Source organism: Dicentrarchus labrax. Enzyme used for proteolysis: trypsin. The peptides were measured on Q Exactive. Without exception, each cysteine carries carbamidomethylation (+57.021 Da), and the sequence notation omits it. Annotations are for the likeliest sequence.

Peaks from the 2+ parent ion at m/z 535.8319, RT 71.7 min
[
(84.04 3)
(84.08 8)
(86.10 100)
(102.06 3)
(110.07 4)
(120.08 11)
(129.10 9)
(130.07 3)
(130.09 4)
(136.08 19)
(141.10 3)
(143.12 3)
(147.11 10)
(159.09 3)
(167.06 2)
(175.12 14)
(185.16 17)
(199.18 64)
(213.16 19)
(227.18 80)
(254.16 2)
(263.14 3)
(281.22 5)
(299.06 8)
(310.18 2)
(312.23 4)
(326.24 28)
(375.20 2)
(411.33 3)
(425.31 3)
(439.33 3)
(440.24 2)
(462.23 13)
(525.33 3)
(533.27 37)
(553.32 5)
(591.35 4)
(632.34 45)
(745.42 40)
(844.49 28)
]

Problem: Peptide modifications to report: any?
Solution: No modification to report.

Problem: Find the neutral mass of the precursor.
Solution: 1069.649 Da; that is (m/z − 1.00728) times 2.

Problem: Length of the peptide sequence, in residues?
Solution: 10 amino acid residues.

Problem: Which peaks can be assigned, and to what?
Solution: 175.12 -> y1 +R | 375.20 -> y3 +AE | 462.23 -> y4 +S | 533.27 -> y5 +A | 632.34 -> y6 +V | 745.42 -> y7 +L | 844.49 -> y8 +V | 227.18 -> b2 +IL | 326.24 -> b3 +V | 439.33 -> b4 +L | 199.18 -> a2 | 411.33 -> a4 | 185.16 -> int LV-CO | 213.16 -> int LV | 312.23 -> int VLV | 425.31 -> int LVLV | 84.04 -> immonium E-H2O | 86.10 -> immonium L/I | 102.06 -> immonium E

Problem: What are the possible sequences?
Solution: {"ILVLVASAER": "firm"}

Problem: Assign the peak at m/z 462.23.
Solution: m/z 462.23: y4, the last 4 residues (SAER), charge 1+.

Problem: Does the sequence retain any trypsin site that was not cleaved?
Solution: No.

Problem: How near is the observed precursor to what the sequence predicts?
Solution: Computed m/z 535.8320, giving -0.3 ppm error.